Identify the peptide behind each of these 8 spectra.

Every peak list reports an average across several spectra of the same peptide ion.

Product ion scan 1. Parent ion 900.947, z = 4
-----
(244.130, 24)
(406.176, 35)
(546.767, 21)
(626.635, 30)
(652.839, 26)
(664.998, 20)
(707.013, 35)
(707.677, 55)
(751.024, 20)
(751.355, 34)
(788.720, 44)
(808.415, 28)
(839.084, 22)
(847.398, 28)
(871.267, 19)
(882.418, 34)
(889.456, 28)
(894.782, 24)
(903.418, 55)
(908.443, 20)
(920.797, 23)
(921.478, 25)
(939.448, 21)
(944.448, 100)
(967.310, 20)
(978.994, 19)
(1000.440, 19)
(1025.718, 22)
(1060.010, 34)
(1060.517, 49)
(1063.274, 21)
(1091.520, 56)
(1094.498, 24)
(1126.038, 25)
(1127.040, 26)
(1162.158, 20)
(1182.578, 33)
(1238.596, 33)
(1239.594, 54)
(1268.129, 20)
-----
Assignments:
mz,ion
406.176,y3
847.398,y7
944.448,y8
1091.520,y9
1238.596,y10
652.839,b13++
882.418,b17++
1060.010,b20++
707.013,b20+++
1060.517,b20++ M+1
Assignment: HANTMPGGKPVTLTDQDILEMIFFPVVNEAC[Carbamidomethyl]R
Confidence in the match: probable
Modified residues: carbamidomethylation on C31 | Order not shown by the fragments: H1-L13, T14-D17, I18-E20, M21-I22, V26-E29, A30-R32

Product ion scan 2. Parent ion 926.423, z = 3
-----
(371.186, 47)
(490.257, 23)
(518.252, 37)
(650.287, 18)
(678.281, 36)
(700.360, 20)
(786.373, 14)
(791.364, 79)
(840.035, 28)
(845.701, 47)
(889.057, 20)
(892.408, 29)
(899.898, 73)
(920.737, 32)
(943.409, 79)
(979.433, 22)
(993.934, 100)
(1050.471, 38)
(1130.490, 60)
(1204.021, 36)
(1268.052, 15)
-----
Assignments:
mz,ion
786.373,y6
899.898,y15++
943.409,y16++
993.934,y17++
1050.471,y18++
1130.490,y19++
1204.021,y20++
1268.052,y21++
845.701,y21+++
371.186,b3
518.252,b4
678.281,b5
791.364,b6
892.408,b7
979.433,b8
490.257,a4
650.287,a5
920.737,prec-NH3+++
Assignment: IEQFC[Carbamidomethyl]ITSPNGNDSWEIHEEMLK
Confidence in the match: probable
Modified residues: carbamidomethylation on C5 | Order not shown by the fragments: I1-E2, P9-I17, H18-K23

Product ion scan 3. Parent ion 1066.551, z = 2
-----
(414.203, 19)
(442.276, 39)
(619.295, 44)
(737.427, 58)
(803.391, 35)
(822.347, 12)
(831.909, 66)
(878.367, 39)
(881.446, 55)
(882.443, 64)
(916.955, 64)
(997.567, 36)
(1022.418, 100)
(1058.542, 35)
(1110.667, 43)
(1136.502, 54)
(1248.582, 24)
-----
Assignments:
mz,ion
619.295,y7
878.367,y10
1022.418,y12
1248.582,y14
803.391,y17++
831.909,y18++
881.446,y19++
916.955,y20++
737.427,b7
997.567,b9
1110.667,b10
414.203,int(WAVG)
Assignment: IWAVGPLFLLGSGSDAGGMAGR
Confidence in the match: probable
Modified residues: none | Order not shown by the fragments: I1-W2, P6-L7, G11-S12, G13-D15, A16-R22

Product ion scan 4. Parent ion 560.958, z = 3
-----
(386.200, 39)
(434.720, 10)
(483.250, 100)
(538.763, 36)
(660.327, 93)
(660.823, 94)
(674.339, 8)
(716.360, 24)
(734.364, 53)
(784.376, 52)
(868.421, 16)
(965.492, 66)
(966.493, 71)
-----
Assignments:
mz,ion
674.339,y5
386.200,y6++
868.421,y7
434.720,y7++
965.492,y8
483.250,y8++
660.327,y11++
784.376,y13++
716.360,b6
538.763,y9-NH3++
660.823,y11++ M+1
966.493,y8 M+1
Assignment: ITFPEQPPPPHHQR
Confidence in the match: probable
Modified residues: none | Order not shown by the fragments: T2-F3, P4-Q6, P10-R14

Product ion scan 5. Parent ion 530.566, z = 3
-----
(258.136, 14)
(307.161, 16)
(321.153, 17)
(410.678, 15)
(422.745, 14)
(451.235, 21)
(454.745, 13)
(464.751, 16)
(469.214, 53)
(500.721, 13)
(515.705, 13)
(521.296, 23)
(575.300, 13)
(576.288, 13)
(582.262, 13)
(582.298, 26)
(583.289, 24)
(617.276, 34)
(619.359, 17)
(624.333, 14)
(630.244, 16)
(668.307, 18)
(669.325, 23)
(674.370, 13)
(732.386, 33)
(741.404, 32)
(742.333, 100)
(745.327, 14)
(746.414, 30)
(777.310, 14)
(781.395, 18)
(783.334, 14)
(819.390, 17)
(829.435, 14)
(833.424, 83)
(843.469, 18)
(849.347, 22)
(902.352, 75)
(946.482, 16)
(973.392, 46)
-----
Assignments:
mz,ion
469.214,y3
582.298,y4
742.333,y5
902.352,y6
973.392,y7
617.276,b5
321.153,y2-NH3
Assignment: HGKYMAC[Carbamidomethyl]C[Carbamidomethyl]LMYR
Confidence in the match: probable
Modified residues: carbamidomethylation on C7 and carbamidomethylation on C8 | Order not shown by the fragments: H1-M5, M10-R12

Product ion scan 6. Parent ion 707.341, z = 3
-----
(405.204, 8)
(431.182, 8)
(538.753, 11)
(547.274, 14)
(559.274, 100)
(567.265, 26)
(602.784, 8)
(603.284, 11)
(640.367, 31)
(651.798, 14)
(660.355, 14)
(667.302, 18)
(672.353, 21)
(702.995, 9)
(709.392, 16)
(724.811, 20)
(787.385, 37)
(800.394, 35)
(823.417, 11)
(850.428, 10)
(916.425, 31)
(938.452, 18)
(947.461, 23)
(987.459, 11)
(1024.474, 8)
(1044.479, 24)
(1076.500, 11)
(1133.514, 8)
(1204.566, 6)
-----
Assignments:
mz,ion
405.204,y5
559.274,y7
672.353,y8
787.385,y9
916.425,y10
987.459,y11
1044.479,y12
640.367,b7
800.394,b8
947.461,b9
1076.500,b10
538.753,b10++
1133.514,b11
567.265,b11++
1204.566,b12
602.784,b12++
667.302,b13++
724.811,b14++
651.798,y14-H2O++
603.284,b12++ M+1
Assignment: KGGALNVC[Carbamidomethyl]FEGAEDLPGGGGSK
Confidence in the match: probable
Modified residues: carbamidomethylation on C8 | Order not shown by the fragments: K1-V7, P16-G17, G18-K22

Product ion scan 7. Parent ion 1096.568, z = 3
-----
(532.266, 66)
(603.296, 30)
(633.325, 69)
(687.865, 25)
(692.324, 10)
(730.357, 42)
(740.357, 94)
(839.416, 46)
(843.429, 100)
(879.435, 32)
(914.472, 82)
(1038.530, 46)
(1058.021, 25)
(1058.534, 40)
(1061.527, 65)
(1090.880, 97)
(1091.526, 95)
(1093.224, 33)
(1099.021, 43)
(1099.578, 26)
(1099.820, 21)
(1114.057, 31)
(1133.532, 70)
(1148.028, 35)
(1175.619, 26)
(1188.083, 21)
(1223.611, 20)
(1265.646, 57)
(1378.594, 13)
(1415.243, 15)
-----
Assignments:
mz,ion
532.266,y5
603.296,y6
740.357,y7
839.416,y8
1038.530,y10
1265.646,y12
633.325,y12++
1114.057,y21++
730.357,b6
843.429,b7
914.472,b8
1061.527,b9
1090.880,prec-NH3+++
Assignment: KLTEEEIAFIAQSATNYINLAQVHAAENAK
Confidence in the match: probable
Modified residues: none | Order not shown by the fragments: K1-E6, I10-I18, N19-L20, A21-Q22, A26-K30

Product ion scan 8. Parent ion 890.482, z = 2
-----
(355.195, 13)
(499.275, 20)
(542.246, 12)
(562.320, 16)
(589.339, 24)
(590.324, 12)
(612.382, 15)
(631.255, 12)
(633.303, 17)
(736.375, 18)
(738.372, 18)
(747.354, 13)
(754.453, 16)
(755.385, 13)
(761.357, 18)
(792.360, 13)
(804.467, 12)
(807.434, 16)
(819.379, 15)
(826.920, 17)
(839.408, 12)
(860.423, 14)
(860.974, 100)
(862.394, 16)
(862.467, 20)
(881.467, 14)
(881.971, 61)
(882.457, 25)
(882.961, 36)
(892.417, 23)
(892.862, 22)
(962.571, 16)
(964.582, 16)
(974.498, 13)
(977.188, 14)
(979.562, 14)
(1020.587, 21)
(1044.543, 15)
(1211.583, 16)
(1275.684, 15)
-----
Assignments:
mz,ion
633.303,y5
761.357,y7
860.423,y8
1044.543,y10
807.434,b7
1275.684,b12
881.467,prec-H2O++
Assignment: KPSYLFALVAGQLGC[Carbamidomethyl]R
Confidence in the match: probable
Modified residues: carbamidomethylation on C15 | Order not shown by the fragments: K1-F6, A10-G11, L13-R16

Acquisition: Species sampled: Zea mays. These are CID spectra.